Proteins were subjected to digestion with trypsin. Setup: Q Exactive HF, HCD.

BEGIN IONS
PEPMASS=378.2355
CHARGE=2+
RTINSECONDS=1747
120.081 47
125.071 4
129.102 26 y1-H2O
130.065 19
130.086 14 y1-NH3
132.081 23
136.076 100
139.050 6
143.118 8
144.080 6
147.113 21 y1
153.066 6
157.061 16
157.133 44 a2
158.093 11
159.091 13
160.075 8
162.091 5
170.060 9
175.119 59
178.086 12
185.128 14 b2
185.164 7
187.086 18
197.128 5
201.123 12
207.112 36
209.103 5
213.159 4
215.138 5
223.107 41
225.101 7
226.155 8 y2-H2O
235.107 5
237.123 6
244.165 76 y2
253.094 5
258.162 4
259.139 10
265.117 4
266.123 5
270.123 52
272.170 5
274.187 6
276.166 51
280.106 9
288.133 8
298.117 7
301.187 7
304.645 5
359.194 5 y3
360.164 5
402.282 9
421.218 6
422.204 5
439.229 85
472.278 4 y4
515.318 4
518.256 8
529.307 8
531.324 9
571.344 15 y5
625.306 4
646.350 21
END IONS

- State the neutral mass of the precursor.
  With 1.00728 as the proton mass, (m/z − 1.00728) × 2 = 754.456 Da.

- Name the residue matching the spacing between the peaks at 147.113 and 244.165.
  The distance between the peaks is 97.052, which fits the residue mass of proline (P), 97.053.

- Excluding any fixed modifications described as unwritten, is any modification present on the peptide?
  No, nothing to report.

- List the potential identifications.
    AIVIDPK: 99%

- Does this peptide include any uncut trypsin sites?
  No, none.

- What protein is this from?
  Cell division cycle protein 27 homolog (Cdc27, A2A6Q5), residues 696 to 702.

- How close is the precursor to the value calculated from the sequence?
  The m/z should be 378.2367 in theory, so the error is -3.2 ppm.

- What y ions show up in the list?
  y1, y2, y3, y4 and y5.